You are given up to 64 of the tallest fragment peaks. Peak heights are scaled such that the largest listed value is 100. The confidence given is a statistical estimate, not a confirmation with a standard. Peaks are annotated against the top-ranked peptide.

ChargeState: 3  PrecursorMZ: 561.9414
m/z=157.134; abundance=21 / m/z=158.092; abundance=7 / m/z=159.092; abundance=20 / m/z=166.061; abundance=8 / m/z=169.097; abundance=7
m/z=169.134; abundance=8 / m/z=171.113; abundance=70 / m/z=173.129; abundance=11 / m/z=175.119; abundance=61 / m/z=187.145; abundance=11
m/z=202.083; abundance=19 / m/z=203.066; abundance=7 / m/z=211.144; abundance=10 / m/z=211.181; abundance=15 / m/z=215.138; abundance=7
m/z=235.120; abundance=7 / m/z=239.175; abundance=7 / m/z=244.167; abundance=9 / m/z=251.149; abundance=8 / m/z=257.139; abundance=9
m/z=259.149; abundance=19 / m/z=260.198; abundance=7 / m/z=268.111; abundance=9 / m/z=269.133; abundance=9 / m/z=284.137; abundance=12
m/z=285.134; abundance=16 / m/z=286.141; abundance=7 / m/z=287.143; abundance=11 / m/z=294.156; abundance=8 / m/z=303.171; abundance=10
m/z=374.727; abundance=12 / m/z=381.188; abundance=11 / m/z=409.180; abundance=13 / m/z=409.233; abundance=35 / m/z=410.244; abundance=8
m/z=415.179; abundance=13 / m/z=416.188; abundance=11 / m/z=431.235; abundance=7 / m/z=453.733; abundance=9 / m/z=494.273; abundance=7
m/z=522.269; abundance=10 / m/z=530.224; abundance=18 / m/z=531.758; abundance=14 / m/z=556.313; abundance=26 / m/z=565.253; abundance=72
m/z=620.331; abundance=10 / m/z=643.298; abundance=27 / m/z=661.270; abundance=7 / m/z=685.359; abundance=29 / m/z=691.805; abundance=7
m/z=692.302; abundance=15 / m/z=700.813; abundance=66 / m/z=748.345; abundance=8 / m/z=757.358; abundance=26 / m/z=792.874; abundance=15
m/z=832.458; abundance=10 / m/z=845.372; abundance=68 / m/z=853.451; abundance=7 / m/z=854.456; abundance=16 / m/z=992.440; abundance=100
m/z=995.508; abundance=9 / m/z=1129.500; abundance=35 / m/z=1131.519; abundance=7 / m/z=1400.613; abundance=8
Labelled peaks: 175.12 [y1 +R] | 409.23 [y3 +PH] | 845.37 [y6 +C[Carbamidomethyl]EF] | 992.44 [y7 +F] | 1129.50 [y8 +H] | 565.25 [y8++] | 643.30 [y10++ +GV] | 1400.61 [y11 +N[Deamidated]] | 700.81 [y11++] | 757.36 [y12++ +L] | 792.87 [y13++ +A] | 171.11 [b2 +VA] | 158.09 [y1-NH3] | 691.81 [y11-H2O++] | 692.30 [y11-NH3++] | 748.35 [y12-H2O++] | 235.12 [PH internal] | 257.14 [HF-CO internal] | 285.13 [HF internal] | 286.14 [LN[Deamidated]G internal] | 294.16 [GVH internal] | 409.18 [N[Deamidated]GVH internal]
Peptide: VALN[Deamidated]GVHFC[Carbamidomethyl]EFPHR (prob. 99%)
PTMs: deamidation on N4 and carbamidomethylation on C9; Molecular formula: C76H110N22O20S; Matched intensity: 58%; Protein's organism: Bombyx mori; Measured neutral mass: 1682.802 Da; Order taken from the database: G5-V6, C9-F11, P12-H13

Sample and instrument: Species of origin: Bombyx mori. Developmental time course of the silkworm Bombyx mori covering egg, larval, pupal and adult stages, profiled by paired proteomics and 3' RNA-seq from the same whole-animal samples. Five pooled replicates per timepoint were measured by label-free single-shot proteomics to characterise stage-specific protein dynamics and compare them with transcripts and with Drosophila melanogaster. Sample details: material: whole animal; time: egg, freshly laid (white); stage: egg. The digest was prepared with trypsin. Precursors were fragmented using HCD; instrument: Orbitrap Exploris 480.